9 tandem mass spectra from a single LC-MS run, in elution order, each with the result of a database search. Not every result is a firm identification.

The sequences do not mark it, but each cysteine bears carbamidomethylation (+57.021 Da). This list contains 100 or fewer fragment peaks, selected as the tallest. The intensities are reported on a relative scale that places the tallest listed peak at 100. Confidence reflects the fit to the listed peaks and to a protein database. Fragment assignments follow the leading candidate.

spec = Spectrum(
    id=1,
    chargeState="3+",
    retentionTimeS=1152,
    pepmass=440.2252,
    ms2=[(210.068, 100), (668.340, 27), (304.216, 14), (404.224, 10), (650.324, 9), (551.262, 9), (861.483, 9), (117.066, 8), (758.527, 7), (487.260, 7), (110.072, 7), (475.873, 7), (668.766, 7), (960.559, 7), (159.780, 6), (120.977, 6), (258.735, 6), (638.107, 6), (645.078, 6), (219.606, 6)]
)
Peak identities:
404.224,y4
551.262,y5 +M(+15.99)
650.324,y6 +V
668.340,b6
487.260,y5-CH4SO
ID: EVRPDAVM(+15.99)ATGR at M+1 - 85%; anything else - 15%
PTMs: oxidation on M8
Chemical formula: C53H92N18O19S
Monoisotopic mass: 1316.6507 Da
Explained intensity: 24%
Bond coverage: 3 of 11

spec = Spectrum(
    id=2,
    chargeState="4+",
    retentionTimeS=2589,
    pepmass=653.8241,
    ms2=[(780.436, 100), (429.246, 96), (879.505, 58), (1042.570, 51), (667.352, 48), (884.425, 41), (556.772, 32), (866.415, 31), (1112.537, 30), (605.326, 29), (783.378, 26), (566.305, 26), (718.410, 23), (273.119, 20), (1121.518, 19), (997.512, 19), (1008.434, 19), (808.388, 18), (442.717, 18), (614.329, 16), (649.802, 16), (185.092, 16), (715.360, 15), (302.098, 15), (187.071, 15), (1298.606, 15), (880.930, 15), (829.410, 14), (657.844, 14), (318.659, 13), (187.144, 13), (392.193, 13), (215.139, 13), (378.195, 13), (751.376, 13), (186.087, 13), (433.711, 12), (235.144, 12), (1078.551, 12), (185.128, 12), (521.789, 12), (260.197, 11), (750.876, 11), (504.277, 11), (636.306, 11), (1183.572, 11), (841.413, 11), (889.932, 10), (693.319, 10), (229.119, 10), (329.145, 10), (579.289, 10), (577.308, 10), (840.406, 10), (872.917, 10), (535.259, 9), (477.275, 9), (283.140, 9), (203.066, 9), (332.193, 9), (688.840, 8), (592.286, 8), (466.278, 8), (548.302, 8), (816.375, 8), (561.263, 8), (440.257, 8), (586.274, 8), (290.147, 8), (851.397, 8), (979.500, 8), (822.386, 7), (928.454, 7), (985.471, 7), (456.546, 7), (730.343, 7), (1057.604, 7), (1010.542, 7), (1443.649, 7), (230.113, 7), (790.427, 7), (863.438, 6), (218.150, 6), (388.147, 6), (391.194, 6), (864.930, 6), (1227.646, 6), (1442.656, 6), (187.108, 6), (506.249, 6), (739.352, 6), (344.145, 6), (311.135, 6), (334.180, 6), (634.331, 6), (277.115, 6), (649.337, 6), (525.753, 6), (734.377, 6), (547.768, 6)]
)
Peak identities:
218.150,y2 +AK
332.193,y3 +N
429.246,y4 +P
566.305,y5 +H
667.352,y6 +T
334.180,y6++
780.436,y7 +L
879.505,y8 +V
440.257,y8++
1042.570,y9 +Y
521.789,y9++
1227.646,y11 +GQ
614.329,y11++
657.844,y12++ +S
715.360,y13++ +D
750.876,y14++ +A
808.388,y15++ +D
864.930,y16++ +L
185.092,b2 +(+26.02)-TG
329.145,b4 +SG
579.289,b6 +IH
290.147,b6++
636.306,b7 +G
318.659,b7++
783.378,b8 +F
392.193,b8++
884.425,b9 +T
442.717,b9++
997.512,b10 +L
1112.537,b11 +D
556.772,b11++
1183.572,b12 +A
592.286,b12++
1298.606,b13 +D
649.802,b13++
693.319,b14++ +S
1442.656,b15 +G
649.337,y6-H2O
577.308,y10-NH3++
605.326,y11-H2O++
311.135,b4-H2O
866.415,b9-H2O
433.711,b9-H2O++
979.500,b10-H2O
547.768,b11-H2O++
186.087,GQ internal
187.071,DA internal
187.144,TL-CO internal
203.066,DS internal
215.139,TL internal
229.119,LD internal
273.119,SGQ internal
283.140,PNA internal
302.098,DAD internal
388.147,DSGQ internal
751.376,y14++ isotope
1443.649,b15 isotope
ID: (+26.02)-TGSGIHGFTLDADSGQYVLTHPNAK - 30%; anything else - 70%

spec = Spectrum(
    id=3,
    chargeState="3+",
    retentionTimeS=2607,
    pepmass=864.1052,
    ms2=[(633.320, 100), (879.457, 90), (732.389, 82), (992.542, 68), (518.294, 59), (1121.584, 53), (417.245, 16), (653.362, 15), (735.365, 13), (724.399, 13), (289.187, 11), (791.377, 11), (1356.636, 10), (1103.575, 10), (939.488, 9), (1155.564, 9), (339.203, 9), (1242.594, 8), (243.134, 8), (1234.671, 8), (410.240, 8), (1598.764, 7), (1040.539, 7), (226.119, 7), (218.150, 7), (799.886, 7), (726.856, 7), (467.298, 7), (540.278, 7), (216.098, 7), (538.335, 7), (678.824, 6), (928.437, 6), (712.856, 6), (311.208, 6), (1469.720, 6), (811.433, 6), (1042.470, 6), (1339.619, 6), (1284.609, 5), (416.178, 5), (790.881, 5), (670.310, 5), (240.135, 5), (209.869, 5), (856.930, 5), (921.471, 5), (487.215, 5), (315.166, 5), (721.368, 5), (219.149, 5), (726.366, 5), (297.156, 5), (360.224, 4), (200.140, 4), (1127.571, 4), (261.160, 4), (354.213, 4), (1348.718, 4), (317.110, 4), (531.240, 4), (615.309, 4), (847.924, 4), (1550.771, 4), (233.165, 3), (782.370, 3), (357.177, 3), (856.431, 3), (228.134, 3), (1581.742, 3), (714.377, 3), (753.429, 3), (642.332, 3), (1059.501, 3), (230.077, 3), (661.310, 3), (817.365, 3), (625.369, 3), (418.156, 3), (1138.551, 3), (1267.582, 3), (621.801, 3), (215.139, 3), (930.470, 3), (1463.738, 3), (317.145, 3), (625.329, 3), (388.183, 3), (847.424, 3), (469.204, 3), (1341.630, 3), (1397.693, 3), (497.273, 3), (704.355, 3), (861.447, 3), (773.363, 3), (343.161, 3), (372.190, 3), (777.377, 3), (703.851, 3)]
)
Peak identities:
218.150,y2 +AK
289.187,y3 +A
360.224,y4 +A
417.245,y5 +G
518.294,y6 +T
633.320,y7 +N(+0.98)
732.389,y8 +V
879.457,y9 +F
992.542,y10 +L
1121.584,y11 +E
1234.671,y12 +L
1348.718,y13 +N
1463.738,y14 +D
1550.771,y15 +S
315.166,b3 +GEK
540.278,b6 +PGA
653.362,b7 +I
724.399,b8 +A
811.433,b9 +S
939.488,b10 +Q
1040.539,b11 +T
1127.571,b12 +S
1242.594,b13 +D
621.801,b13++
1356.636,b14 +N
678.824,b14++
1469.720,b15 +L
735.365,b15++
1598.764,b16 +E
799.886,b16++
856.431,b17++ +L
200.140,y2-H2O
615.309,y7-H2O
714.377,y8-H2O
861.447,y9-H2O
1103.575,y11-H2O
297.156,b3-H2O
226.119,b5-H2O++
921.471,b10-H2O
1339.619,b14-NH3
670.310,b14-NH3++
726.366,b15-H2O++
726.856,b15-NH3++
1581.742,b16-NH3
790.881,b16-H2O++
791.377,b16-NH3++
847.424,b17-H2O++
625.369,a7
215.139,LE-CO internal
216.098,SQ internal
228.134,NL internal
230.077,DN internal
233.165,LF-CO internal
243.134,LE internal
261.160,LF internal
317.110,SDN internal
317.145,SQT internal
339.203,PGAI internal
343.161,DNL internal
354.213,KPGA internal
357.177,NLE internal
388.183,ASQT internal
410.240,PGAIA internal
418.156,TSDN internal
497.273,PGAIAS internal
847.924,b17-H2O++ isotope
856.930,b17++ isotope
ID: GEKPGAIASQTSDNLELFVN(+0.98)TGAAAK - 99%
PTMs: deamidation on N20
Chemical formula: C111H180N30O41
Monoisotopic mass: 2589.2922 Da
Explained intensity: 86%
Bond coverage: 20 of 25

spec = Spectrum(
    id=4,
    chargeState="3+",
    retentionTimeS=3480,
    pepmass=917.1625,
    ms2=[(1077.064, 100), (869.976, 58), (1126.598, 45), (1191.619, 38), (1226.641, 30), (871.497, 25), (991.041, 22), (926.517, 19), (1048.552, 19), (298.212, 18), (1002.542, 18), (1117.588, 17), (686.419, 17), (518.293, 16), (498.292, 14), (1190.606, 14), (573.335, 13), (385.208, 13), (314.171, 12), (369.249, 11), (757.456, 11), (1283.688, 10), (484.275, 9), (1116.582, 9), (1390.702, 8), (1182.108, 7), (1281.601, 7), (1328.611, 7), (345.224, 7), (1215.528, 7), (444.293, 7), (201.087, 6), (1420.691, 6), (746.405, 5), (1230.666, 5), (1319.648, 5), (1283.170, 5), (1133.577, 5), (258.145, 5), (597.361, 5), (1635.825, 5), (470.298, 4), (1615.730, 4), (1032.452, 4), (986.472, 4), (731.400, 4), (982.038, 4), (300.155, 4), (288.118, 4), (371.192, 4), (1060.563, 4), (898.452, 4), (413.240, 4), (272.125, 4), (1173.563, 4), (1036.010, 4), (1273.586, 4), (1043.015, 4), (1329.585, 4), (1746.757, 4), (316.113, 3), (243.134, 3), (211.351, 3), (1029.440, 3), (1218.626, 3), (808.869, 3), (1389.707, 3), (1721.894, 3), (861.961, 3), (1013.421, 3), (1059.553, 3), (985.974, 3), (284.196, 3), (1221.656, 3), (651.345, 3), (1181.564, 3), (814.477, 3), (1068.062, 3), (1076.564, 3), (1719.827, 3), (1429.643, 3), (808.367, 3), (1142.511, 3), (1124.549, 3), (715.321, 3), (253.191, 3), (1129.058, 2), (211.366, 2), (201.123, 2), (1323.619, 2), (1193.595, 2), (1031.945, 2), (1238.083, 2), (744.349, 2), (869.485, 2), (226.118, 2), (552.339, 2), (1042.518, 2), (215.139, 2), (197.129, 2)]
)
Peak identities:
518.293,y4
746.405,y6 +LN(+0.98)
651.345,y12++
869.976,y16++
926.517,y17++ +I
991.041,y18++ +E
1048.552,y19++ +D
1077.064,y20++ +G
1126.598,y21++ +V
1226.641,y23++ +AE
1283.170,y24++ +I
298.212,b3 +AII
369.249,b4 +A
498.292,b5 +E
597.361,b6 +V
898.452,b9 +GDE
1002.542,b20++
982.038,y18-H2O++
1068.062,y20-H2O++
1117.588,y21-H2O++
1182.108,y22-H2O++
470.298,a5
197.129,PV internal
201.087,AE internal
215.139,TI internal
243.134,EI internal
272.125,VGD internal
300.155,AEV internal
314.171,IAE internal
413.240,IAEV internal
ID: AIIAEVGDEIPVQLGGGIRDLN(+0.98)TIER - 90%
PTMs: deamidation on N22
Chemical formula: C119H201N33O41
Monoisotopic mass: 2748.4658 Da
Explained intensity: 55%
Bond coverage: 12 of 25

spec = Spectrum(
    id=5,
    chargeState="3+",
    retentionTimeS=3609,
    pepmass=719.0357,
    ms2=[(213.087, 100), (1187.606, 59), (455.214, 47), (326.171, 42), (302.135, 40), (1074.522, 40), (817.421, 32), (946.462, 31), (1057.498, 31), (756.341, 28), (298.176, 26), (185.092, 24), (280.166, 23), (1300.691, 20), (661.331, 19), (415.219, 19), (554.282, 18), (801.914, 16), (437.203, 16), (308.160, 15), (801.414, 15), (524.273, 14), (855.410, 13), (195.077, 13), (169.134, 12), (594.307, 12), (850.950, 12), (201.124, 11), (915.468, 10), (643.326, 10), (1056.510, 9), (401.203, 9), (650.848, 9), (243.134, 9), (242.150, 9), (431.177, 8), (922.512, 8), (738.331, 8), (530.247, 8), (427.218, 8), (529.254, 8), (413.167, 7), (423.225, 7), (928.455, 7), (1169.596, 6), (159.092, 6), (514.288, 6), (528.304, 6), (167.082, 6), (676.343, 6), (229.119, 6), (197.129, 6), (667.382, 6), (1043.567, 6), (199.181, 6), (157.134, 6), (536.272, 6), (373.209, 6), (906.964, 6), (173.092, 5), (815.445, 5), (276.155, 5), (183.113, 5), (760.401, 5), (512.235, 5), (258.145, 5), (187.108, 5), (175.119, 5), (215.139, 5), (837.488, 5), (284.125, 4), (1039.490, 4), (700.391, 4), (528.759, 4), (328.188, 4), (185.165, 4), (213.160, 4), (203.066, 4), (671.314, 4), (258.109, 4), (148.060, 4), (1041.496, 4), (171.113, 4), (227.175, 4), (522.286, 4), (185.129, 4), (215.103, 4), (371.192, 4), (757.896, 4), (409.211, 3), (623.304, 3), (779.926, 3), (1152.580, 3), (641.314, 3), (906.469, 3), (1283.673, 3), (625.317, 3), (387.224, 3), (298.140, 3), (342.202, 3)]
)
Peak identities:
276.155,y2 +EK
423.225,y3 +F
524.273,y4 +T
661.331,y5 +H
760.401,y6 +V
817.421,y7 +G
409.211,y7++
946.462,y8 +E
1074.522,y9 +Q
1187.606,y10 +I
594.307,y10++
1300.691,y11 +I
650.848,y11++
757.896,y13++ +DV
801.414,y14++ +S
850.950,y15++ +V
915.468,y16++ +E
213.087,b2 +(+26.02)-EG
326.171,b3 +L
455.214,b4 +E
554.282,b5 +V
641.314,b6 +S
756.341,b7 +D
855.410,b8 +V
258.145,y2-H2O
643.326,y5-H2O
928.455,y8-H2O
1056.510,y9-H2O
1057.498,y9-NH3
528.759,y9-H2O++
529.254,y9-NH3++
1169.596,y10-H2O
1283.673,y11-NH3
906.469,y16-H2O++
195.077,b2-H2O
308.160,b3-H2O
437.203,b4-H2O
536.272,b5-H2O
623.304,b6-H2O
738.331,b7-H2O
185.092,a2
298.176,a3
427.218,a4
171.113,GL internal
185.165,VI-CO internal
187.108,VS internal
199.181,II-CO internal
201.124,EV-CO internal
203.066,SD internal
213.160,VI internal
215.103,DV internal
215.139,LE-CO internal
227.175,II internal
229.119,EV internal
242.150,IQ internal
243.134,LE internal
258.109,QE internal
284.125,VSD-H2O internal
302.135,VSD internal
328.188,DVI internal
342.202,LEV internal
371.192,IQE internal
401.203,VSDV internal
415.219,SDVI internal
431.177,EVSD internal
801.914,y14++ isotope
906.964,y16-H2O++ isotope
ID: (+26.02)-EGLEVSDVIIQEGVHTFEK - 90%
PTMs: an acetaldehyde adduct on the N-terminus
Monoisotopic mass: 2154.0845 Da
Explained intensity: 83%
Bond coverage: 16 of 18

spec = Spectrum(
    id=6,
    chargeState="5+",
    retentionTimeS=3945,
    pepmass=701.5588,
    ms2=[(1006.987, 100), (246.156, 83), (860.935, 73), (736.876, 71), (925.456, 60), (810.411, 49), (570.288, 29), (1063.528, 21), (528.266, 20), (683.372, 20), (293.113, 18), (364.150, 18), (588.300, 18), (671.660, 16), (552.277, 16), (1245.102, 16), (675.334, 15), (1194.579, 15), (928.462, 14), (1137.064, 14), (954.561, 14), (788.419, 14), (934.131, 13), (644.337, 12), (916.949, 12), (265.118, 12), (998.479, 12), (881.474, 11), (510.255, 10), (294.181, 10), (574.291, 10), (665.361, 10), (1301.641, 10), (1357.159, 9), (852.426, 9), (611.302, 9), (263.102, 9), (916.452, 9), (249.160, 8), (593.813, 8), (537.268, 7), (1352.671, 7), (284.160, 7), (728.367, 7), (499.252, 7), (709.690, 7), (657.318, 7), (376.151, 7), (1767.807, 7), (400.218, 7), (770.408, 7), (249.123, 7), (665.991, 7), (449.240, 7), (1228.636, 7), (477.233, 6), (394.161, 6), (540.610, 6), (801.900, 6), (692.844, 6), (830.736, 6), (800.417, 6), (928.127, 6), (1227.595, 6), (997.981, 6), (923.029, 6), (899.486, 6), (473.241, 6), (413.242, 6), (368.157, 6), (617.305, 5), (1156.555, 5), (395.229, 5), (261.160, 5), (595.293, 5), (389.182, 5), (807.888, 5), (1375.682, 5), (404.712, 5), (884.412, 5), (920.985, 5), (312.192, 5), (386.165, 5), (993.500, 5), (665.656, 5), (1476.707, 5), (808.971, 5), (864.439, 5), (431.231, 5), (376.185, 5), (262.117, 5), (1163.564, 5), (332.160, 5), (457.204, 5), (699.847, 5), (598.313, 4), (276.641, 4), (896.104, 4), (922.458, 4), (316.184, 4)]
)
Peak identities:
246.156,y2 +AR
595.293,y5 +PHD
404.712,y7++ +GR
473.241,y8++ +H
537.268,y9++ +Q
593.813,y10++ +L
644.337,y11++ +T
736.876,y13++ +AN
810.411,y14++ +F
540.610,y14+++
860.935,y15++ +T
574.291,y15+++
925.456,y16++ +E
617.305,y16+++
1006.987,y17++ +Y
671.660,y17+++
1063.528,y18++ +I
1137.064,y19++ +F
1194.579,y20++ +D
1245.102,y21++ +T
1301.641,y22++ +L
934.131,y24+++ +PT
400.218,b4
588.300,b6 +ST
899.486,b9 +LPT
1228.636,b12 +LTD
1375.682,b25++
528.266,y9-H2O++
692.844,y12-NH3++
728.367,y13-NH3++
801.900,y14-NH3++
852.426,y15-NH3++
916.452,y16-H2O++
916.949,y16-NH3++
997.981,y17-H2O++
998.479,y17-NH3++
570.288,b6-H2O
683.372,b7-H2O
881.474,b9-H2O
249.123,TF internal
261.160,FI internal
263.102,DF internal
265.118,YE-CO internal
293.113,YE internal
294.181,TLP-H2O internal
312.192,TLP internal
316.184,TLT internal
364.150,TDF internal
376.151,YET-H2O internal
376.185,DFI internal
394.161,YET internal
413.242,TLPT internal
477.233,LTDF internal
675.334,PTLTDF internal
ID: IASQSTLPTLTDFIYETFANTLQHGRPHDAR at M+3 - 99%
PTMs: none
Chemical formula: C155H238N44O49
Monoisotopic mass: 3499.7484 Da
Explained intensity: 75%
Bond coverage: 21 of 30

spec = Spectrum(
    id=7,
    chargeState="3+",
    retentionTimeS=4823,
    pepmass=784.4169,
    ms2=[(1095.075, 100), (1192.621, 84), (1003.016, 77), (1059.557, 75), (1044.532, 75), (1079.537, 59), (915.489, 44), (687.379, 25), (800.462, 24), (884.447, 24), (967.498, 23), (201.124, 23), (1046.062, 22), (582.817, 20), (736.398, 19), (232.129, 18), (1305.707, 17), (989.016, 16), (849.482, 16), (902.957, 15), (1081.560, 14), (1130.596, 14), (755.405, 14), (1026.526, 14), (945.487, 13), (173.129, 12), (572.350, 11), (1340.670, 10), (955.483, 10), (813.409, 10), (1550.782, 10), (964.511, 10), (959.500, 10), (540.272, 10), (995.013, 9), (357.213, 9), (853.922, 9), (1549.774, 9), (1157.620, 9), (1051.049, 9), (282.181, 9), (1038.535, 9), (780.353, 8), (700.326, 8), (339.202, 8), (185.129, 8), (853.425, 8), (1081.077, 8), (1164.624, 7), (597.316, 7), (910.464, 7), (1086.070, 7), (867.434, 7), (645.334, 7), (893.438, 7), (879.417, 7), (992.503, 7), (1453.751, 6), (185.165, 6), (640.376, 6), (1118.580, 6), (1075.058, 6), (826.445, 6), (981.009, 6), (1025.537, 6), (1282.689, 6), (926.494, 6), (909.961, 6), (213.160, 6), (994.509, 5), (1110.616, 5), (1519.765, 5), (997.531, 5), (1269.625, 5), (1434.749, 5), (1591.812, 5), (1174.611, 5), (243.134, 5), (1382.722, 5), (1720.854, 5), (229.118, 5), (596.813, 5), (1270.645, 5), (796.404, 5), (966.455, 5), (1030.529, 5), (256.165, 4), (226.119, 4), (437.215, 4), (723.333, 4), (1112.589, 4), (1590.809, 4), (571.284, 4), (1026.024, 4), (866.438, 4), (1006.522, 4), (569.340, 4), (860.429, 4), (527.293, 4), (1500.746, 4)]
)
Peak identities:
232.129,y3 +AAA
572.350,y6 +RAL
687.379,y7 +D
800.462,y8 +L
915.489,y9 +D
1044.532,y10 +E
1157.620,y11 +I
1500.746,y14 +DDL
1075.058,y20++
1118.580,y21++ +S
201.124,b2 +LS
357.213,b4 +VG
736.398,b7 +IEH
849.482,b8 +I
964.511,b9 +D
1079.537,b10 +D
540.272,b10++
1192.621,b11 +L
596.813,b11++
1305.707,b12 +I
1434.749,b13 +E
1549.774,b14 +D
967.498,b17++ +LDR
1003.016,b18++ +A
1059.557,b19++ +L
1095.075,b20++ +A
1130.596,b21++ +A
1026.526,y10-H2O
867.434,y16-NH3++
282.181,b3-H2O
339.202,b4-H2O
1174.611,b11-H2O
994.509,b18-NH3++
1051.049,b19-NH3++
1086.070,b20-H2O++
173.129,a2
1164.624,a11
185.129,AL internal
229.118,ID internal
243.134,IE internal
256.165,ALA internal
437.215,GIEH internal
597.316,b11++ isotope
995.013,b18-NH3++ isotope
1550.782,b14 isotope
ID: LSVGIEHIDDLIEDLDRALAAA at M+2 - 99%
PTMs: none
Chemical formula: C102H169N27O36
Monoisotopic mass: 2348.2224 Da
Explained intensity: 68%
Bond coverage: 18 of 21

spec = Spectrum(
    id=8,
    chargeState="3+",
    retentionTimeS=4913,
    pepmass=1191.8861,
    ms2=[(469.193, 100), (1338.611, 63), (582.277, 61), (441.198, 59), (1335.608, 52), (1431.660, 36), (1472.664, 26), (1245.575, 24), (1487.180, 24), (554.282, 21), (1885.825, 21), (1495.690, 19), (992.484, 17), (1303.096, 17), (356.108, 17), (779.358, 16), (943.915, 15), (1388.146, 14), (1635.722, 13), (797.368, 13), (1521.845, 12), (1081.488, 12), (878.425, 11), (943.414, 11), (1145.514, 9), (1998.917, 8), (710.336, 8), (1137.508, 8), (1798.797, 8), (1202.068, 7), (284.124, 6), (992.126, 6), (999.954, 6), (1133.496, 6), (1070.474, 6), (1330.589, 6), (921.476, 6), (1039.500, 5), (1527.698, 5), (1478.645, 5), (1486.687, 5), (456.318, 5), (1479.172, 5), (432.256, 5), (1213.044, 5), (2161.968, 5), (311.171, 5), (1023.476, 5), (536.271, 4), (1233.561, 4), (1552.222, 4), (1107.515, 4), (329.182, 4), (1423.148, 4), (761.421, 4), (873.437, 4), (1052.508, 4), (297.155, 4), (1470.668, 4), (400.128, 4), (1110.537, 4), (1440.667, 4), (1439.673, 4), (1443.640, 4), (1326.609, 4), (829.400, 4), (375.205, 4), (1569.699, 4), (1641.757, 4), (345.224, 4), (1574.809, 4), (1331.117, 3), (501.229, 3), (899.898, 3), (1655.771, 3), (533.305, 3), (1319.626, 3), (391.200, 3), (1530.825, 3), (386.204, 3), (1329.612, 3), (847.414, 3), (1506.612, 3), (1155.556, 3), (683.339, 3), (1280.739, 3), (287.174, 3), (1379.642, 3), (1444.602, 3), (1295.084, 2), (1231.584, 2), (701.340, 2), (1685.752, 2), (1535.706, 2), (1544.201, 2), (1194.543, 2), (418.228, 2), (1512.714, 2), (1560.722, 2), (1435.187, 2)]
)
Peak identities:
1039.500,y8
1110.537,y9 +A
1326.609,y11 +SE
1641.757,y14 +SDL
847.414,b8
829.400,b8-H2O
1478.645,b13-H2O
ID: LLPSDGTYFQCVDYSAISDLSEADFAMWLTR at M+2 - 60%; anything else - 40%

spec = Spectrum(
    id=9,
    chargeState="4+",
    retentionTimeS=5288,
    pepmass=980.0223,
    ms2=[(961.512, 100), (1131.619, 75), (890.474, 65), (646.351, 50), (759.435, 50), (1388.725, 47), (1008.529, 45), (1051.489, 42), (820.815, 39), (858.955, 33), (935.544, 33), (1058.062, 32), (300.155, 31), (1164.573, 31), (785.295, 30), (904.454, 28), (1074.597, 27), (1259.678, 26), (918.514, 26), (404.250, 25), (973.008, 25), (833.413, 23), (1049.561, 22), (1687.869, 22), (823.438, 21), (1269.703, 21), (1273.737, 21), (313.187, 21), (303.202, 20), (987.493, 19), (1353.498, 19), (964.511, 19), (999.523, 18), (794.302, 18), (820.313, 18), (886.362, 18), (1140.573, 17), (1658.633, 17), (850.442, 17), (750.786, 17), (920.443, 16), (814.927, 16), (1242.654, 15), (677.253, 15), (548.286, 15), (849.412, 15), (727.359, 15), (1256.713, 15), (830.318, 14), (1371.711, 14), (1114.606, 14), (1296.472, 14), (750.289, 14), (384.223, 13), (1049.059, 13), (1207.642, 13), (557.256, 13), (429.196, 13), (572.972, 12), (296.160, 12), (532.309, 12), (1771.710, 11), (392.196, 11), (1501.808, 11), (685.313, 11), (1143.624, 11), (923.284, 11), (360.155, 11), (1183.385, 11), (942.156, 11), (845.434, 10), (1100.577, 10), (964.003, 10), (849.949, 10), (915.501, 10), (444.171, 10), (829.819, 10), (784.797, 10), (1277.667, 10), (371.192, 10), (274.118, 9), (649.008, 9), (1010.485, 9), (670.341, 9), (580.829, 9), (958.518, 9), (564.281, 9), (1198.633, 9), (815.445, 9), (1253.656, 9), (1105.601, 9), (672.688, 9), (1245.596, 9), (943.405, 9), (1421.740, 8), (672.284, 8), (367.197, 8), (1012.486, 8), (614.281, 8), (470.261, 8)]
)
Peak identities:
303.202,y3 +VGK
404.250,y4 +T
532.309,y5 +Q
646.351,y6 +N
759.435,y7 +L
890.474,y8 +M
961.512,y9 +A
1074.597,y10 +I
1131.619,y11 +G
1259.678,y12 +Q
1388.725,y13 +E
1501.808,y14 +I
1687.869,y16 +GE
313.187,b3 +QAL
384.223,b4 +A
935.544,b9
580.829,b11++ +PQ
1273.737,b12 +I
823.438,b15++ +DQE
858.955,b16++ +A
915.501,b17++ +L
973.008,b18++ +D
1008.529,b19++ +A
1058.062,b20++ +V
1114.606,b21++ +I
1207.642,b23++ +GE
1242.654,y12-NH3
296.160,b3-NH3
367.197,b4-NH3
918.514,b9-NH3
1143.624,b11-NH3
1256.713,b12-NH3
814.927,b15-NH3++
849.949,b16-H2O++
850.442,b16-NH3++
964.003,b18-H2O++
999.523,b19-H2O++
1049.059,b20-H2O++
1105.601,b21-H2O++
1198.633,b23-H2O++
300.155,ALD internal
371.192,IEQ internal
429.196,EALD internal
444.171,DQEA internal
964.511,b18-H2O++ isotope
1049.561,b20-H2O++ isotope
ID: QALAPLRANPQIDQEALDAVIGEIEQGIAMLNQTVGK at M+2 - 99%
PTMs: none
Chemical formula: C169H284N48O56S
Monoisotopic mass: 3914.0572 Da
Explained intensity: 59%
Bond coverage: 24 of 36

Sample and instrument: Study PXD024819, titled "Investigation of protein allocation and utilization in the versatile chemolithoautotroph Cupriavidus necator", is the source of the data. The biological material was derived from Cupriavidus necator H16. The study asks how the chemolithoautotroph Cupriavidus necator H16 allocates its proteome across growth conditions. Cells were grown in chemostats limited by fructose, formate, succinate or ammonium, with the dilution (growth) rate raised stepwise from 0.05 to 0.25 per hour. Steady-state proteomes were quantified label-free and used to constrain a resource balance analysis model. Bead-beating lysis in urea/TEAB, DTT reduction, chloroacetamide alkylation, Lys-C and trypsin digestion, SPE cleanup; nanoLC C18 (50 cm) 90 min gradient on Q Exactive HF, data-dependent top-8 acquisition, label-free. Sample conditions: strain: H16 (DSM 428); genome: GCA_000009285.2; material: whole cells; setting: chemostat steady state; medium: minimal medium, ammonium limitation (fructose carbon source); dilution rate: 0.20 per hour. Digestion enzyme: trypsin. Run on Q Exactive HF, fragmented with HCD.